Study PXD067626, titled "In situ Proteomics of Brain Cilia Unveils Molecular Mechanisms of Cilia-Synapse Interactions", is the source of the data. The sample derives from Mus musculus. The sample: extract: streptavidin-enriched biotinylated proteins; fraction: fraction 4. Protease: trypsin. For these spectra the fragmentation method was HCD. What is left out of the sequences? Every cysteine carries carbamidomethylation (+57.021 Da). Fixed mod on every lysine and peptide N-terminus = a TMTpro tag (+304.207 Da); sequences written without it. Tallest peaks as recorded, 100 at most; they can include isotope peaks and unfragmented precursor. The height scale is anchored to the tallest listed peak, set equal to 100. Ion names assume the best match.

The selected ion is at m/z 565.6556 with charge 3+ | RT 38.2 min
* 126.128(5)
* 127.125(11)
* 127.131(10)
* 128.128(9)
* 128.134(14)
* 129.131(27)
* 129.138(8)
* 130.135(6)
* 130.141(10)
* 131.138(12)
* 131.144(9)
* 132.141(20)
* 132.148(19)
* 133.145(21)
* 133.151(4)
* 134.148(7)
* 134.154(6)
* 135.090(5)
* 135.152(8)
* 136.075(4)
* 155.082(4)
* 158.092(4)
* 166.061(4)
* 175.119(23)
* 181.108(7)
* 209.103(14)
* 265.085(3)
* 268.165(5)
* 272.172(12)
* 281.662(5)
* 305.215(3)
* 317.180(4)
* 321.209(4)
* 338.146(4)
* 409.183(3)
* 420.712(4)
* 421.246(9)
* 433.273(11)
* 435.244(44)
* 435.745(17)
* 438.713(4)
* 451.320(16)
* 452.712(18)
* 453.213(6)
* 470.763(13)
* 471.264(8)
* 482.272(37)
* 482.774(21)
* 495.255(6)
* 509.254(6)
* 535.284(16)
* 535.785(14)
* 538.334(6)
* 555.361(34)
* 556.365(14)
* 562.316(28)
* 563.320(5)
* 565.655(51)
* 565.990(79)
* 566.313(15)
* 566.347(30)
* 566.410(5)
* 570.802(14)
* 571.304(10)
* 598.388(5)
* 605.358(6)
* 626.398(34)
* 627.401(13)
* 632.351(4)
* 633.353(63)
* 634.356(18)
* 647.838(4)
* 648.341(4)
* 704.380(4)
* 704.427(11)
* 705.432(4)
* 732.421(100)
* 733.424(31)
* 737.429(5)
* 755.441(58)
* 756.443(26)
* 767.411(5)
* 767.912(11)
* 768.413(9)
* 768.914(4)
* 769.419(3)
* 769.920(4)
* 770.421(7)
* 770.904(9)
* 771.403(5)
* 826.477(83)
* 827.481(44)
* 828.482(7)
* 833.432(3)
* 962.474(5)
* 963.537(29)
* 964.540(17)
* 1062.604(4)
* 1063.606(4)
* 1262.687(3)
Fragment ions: 732.421 b4, 826.477 y8, 565.990 precursor+++ iso1, 633.353 b3, 755.441 y7, 565.655 precursor+++, 435.244 b5++, 827.481 y8 iso1, 482.272 y9++, 555.361 y5, 626.398 y6, 733.424 b4 iso1, 963.537 y9, 562.316 b2, 129.131 reporter ion, 756.443 y7 iso1, 175.119 y1, 482.774 y9++ iso1, 133.145 reporter ion, 132.141 reporter ion, 132.148 reporter ion, 634.356 b3 iso1, 964.540 y9 iso1, 435.745 b5++ iso1, 535.284 b7++, 556.365 y5 iso1, 570.802 b8++, 209.103 int. HA, 535.785 b7++ iso1, 128.134 reporter ion, 470.763 b6++, 627.401 y6 iso1, 131.138 reporter ion, 704.427 a4, 433.273 b1, 127.125 reporter ion, 130.141 reporter ion, 127.131 reporter ion, 571.304 b8++ iso1, 128.128 reporter ion, 131.144 reporter ion, 471.264 b6++ iso1, 129.138 reporter ion, 135.152 reporter ion, 134.148 reporter ion, 828.482 y8 iso2, 181.108 int. HA-CO, 130.135 reporter ion, 605.358 a3, 134.154 reporter ion, 538.334 y5-NH3, 268.165 int. PGL, 126.128 reporter ion, 563.320 b2 iso1, 737.429 y7-H2O, 705.432 a4 iso1, 647.838 b10++, 133.151 reporter ion, 648.341 b10++ iso1, 155.082 int. PG, 704.380 b11++, 158.092 y1-NH3, 1063.606 y10 iso1, 1062.604 y10, 338.146 int. HAE, 305.215 tag ion, 1262.687 y12, 409.183 int. HAEA
Likeliest peptide: QEAVHAEAPGLLR
Certainty: confident
Modified residues: only the fixed ones
Chemical formula: C68[13C]7H124N20[15N]2O22
Error: +0.8 ppm
Bonds covered: 11 of 12
Protein: Myotubularin-related protein 12 (Mtmr12, Q80TA6)
Protein positions: 685-697
Neutral mass: 1693.945 Da
Residues whose order the peaks leave open: P9-G10